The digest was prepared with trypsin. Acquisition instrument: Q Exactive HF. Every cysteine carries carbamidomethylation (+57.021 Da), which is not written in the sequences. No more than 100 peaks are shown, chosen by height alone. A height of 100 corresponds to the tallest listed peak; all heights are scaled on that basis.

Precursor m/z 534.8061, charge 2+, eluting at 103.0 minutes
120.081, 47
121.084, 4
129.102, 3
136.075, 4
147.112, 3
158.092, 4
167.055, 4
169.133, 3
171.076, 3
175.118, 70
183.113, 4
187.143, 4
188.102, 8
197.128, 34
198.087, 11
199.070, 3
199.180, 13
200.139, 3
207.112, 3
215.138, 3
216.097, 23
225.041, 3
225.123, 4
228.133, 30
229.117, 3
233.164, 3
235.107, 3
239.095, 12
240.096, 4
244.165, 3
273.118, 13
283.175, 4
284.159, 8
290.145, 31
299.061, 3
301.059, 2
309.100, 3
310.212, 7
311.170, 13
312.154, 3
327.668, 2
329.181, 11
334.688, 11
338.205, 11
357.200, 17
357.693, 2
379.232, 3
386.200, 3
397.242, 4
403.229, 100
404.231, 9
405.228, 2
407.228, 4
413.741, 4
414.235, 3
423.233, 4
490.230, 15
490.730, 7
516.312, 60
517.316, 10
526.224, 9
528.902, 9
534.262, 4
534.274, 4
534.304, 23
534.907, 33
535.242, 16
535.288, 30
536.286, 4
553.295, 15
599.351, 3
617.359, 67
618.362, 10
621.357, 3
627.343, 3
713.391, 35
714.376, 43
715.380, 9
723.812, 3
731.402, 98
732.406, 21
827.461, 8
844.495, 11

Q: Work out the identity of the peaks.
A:
y3: 403.229
y6: 731.402
y1: 175.118
y5: 617.359
y4: 516.312
y6-NH3: 714.376
y6-H2O: 713.391
a2: 197.128
y2: 290.145
int(IN): 228.133
int(NT): 216.097
y6 13C: 732.406
y6-H2O^2: 357.200
b5: 553.295
int(INT-H2O): 311.170
y2-NH3: 273.118
int(INT): 329.181
int(NT-H2O): 198.087
b3: 338.205
y4 13C: 517.316
y5 13C: 618.362
y3 13C: 404.231
y6-NH3 13C: 715.380
int(NT-CO): 188.102
y7-NH3: 827.461
a3: 310.212
y1-NH3: 158.092
y7-H2O^2: 413.741
int(TI-CO): 187.143
b2: 225.123
int(TI): 215.138
y5-H2O: 599.351
y7-NH3^2: 414.235
b2-H2O: 207.112
int(ID): 229.117
y3-NH3: 386.200
int(IN-CO): 200.139
y6-NH3^2: 357.693

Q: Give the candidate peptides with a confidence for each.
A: (-17.03)-QIINTIIDR, probability 0.99

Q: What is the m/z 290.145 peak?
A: The m/z 290.145 peak is y2, meaning the last 2 residues (DR), charge 1+.

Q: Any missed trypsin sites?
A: None were missed.

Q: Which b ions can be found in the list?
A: b2, b3 and b5.

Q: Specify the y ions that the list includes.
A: y1, y2, y3, y4, y5 and y6.